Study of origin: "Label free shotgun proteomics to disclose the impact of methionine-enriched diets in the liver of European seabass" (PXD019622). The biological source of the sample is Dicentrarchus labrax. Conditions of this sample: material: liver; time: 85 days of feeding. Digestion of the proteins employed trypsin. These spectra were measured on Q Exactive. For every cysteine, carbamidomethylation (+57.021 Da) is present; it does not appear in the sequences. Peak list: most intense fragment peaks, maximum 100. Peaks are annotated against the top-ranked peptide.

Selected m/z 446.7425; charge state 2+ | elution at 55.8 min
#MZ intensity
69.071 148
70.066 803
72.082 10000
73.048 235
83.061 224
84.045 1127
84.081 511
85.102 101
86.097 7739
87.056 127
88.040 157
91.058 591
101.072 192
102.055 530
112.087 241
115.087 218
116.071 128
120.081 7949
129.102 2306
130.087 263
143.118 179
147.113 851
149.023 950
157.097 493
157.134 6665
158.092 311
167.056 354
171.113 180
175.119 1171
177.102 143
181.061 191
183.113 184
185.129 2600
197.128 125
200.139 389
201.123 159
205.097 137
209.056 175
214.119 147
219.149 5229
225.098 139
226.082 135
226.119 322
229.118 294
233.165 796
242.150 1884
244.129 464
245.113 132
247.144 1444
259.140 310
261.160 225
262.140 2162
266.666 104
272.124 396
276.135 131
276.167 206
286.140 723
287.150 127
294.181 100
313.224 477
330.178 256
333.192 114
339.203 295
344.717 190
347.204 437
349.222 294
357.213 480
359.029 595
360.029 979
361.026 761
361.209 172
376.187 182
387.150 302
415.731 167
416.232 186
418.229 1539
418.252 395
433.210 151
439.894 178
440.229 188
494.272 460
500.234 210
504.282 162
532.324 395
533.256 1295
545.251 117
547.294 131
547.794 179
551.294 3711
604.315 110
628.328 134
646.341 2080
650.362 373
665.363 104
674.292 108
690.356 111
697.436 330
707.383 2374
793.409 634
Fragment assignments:
147.11 → y1 +K
262.14 → y2 +D
361.21 → y3 +V
418.23 → y4 +G
533.26 → y5 +D
646.34 → y6 +L
793.41 → y7 +F
247.14 → b2 +VF
129.10 → y1-18
130.09 → y1-17
244.13 → y2-18
245.11 → y2-17
628.33 → y6-18
219.15 → a2
157.10 → internal-GV
201.12 → internal-LD-28
229.12 → internal-LD
233.17 → internal-FL-28
261.16 → internal-FL
272.12 → internal-DGV
286.14 → internal-LDG
376.19 → internal-FLD
387.15 → internal-DGVD
433.21 → internal-FLDG
72.08 → V immonium
84.08 → K-17 immonium
86.10 → L/I immonium
88.04 → D immonium
120.08 → F immonium
Ranking:
- VFLDGVDK (prob. 99%)
Formula: C41H65N9O13 | Intensity explained: 57% | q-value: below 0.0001 | Observed mass: 891.470 Da
Probable second peptide in the scan: AIGVGFATR, charge 2, m/z 446.26; its peaks: y1 175.12, b2 185.13, b3 242.15, y2 276.17, y3 347.20, y4 494.27, y5 551.29, y6 650.36, y7 707.38